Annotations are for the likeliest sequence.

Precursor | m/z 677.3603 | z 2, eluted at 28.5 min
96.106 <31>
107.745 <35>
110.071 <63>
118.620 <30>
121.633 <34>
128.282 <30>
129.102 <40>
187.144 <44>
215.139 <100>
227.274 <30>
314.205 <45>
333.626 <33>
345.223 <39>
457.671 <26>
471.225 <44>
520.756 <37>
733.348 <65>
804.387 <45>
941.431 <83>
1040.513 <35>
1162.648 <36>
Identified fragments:
110.071  imm H
187.144  a2
215.139  b2
314.205  b3
345.223  y3
471.225  y9^2+
520.756  y10^2+
733.348  y7
804.387  y8
941.431  y9
1040.513  y10
Proposed sequence: TLVVHAGTDDLGR - confident, 99%
Mods: none; Calculated mass: 1352.7048 Da; Precursor error: +0.9 ppm; Explained intensity: 65%; Cleavages seen: 6 of 12; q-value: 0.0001

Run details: Sample from Aspergillus brasiliensis CBS 101740. Conditions of this sample: strain: CBS 101740; material: conidia; treatment: pulsed light; dose: 1.24 J/cm2. Proteolysis: trypsin. Mass spectrometer: Q Exactive HF.